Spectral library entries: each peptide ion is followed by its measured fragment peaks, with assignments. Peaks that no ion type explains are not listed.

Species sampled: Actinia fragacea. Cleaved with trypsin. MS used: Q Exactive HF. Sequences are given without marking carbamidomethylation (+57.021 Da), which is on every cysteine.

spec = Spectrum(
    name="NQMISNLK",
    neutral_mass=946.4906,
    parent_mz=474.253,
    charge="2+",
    peak_list=[(101.071,182,"immonium Q"),(129.102,999,"y1-H2O"),(130.086,425,"y1-NH3"),(147.112,905,"y1"),(226.081,583,"b2-NH3"),(243.108,588,"b2"),(260.196,341,"y2"),(461.270,664,"y4"),(574.350,765,"y5"),(705.392,842,"y6")]
)
How sure: high, 98%

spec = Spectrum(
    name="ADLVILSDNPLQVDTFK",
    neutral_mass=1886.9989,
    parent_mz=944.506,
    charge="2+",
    peak_list=[(187.070,189,"b2"),(213.157,133,"internal LV"),(300.154,999,"b3"),(326.241,143,"internal LVI"),(371.227,229,"a4"),(399.222,956,"b4"),(510.251,164,"y4"),(512.306,451,"b5"),(609.315,243,"y5"),(737.374,167,"y6"),(947.512,276,"y8"),(1061.548,268,"y9"),(1176.582,285,"y10"),(1263.618,722,"y11"),(1376.698,897,"y12"),(1489.781,266,"y13")]
)
How sure: high, 99%

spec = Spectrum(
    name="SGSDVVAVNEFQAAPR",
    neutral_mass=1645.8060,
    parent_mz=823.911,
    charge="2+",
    peak_list=[(101.071,60,"immonium Q"),(120.081,57,"immonium F"),(145.061,77,"b2"),(175.118,156,"y1"),(186.123,77,"internal VN-CO"),(214.118,47,"internal VN"),(232.093,41,"b3"),(240.133,47,"internal AAP"),(272.171,160,"y2"),(302.134,42,"internal SDV"),(329.109,161,"b4-H2O"),(343.208,104,"y3"),(347.119,383,"b4"),(385.207,57,"internal DVVA"),(418.191,235,"a5"),(428.177,220,"b5-H2O"),(446.187,323,"b5"),(517.261,63,"a6"),(527.245,50,"b6-H2O"),(542.304,72,"y5"),(545.256,101,"b6"),(598.281,87,"b7-H2O"),(616.292,144,"b7"),(689.370,154,"y6"),(801.385,43,"y7-NH3"),(818.409,94,"y7"),(932.456,559,"y8"),(1031.524,453,"y9"),(1085.536,47,"y10-NH3"),(1102.562,999,"y10"),(1201.632,618,"y11"),(1300.692,78,"y12")]
)
How sure: high, 99%

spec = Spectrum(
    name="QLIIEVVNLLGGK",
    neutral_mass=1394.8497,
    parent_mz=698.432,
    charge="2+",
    peak_list=[(101.071,84,"a1"),(129.102,105,"y1-H2O"),(130.086,67,"y1-NH3"),(147.112,80,"y1"),(186.123,54,"y2-H2O"),(199.180,169,"internal LI-CO"),(204.134,104,"y2"),(214.117,39,"internal VN"),(214.154,964,"a2"),(215.138,41,"internal IE-CO"),(224.139,482,"b2-H2O"),(225.123,127,"b2-NH3"),(227.174,122,"internal LI"),(228.134,65,"internal NL"),(242.149,821,"b2"),(243.133,197,"internal IE"),(261.155,410,"y3"),(313.186,72,"internal VVN"),(327.202,66,"internal VNL"),(337.222,225,"b3-H2O"),(338.206,214,"b3-NH3"),(341.217,96,"internal NLL"),(355.233,564,"b3"),(356.216,82,"internal IIE"),(374.239,279,"y4"),(426.268,56,"internal VVNL"),(440.286,62,"internal VNLL"),(450.305,58,"b4-H2O"),(451.291,152,"b4-NH3"),(487.322,132,"y5"),(579.349,101,"b5-H2O"),(580.329,63,"b5-NH3"),(597.358,51,"b5"),(601.365,303,"y6"),(678.416,102,"b6-H2O"),(689.425,323,"precursor-H2O^2+"),(700.432,394,"y7"),(777.483,53,"b7-H2O"),(799.501,565,"y8"),(891.528,95,"b8-H2O"),(910.529,107,"y9-H2O"),(928.544,999,"y9"),(1004.612,49,"b9-H2O"),(1005.594,47,"b9-NH3"),(1041.627,931,"y10"),(1154.710,556,"y11")]
)
How sure: high, 99%

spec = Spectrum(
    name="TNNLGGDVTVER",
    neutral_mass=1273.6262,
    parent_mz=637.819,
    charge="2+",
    peak_list=[(102.055,45,"immonium E"),(175.118,96,"y1"),(216.097,429,"b2"),(272.122,75,"internal GDV"),(313.113,63,"b3-NH3"),(330.140,230,"b3"),(504.274,124,"y4"),(603.344,163,"y5"),(775.390,119,"y7"),(832.411,999,"y8"),(945.495,276,"y9"),(1059.538,187,"y10")]
)
How sure: high, 99%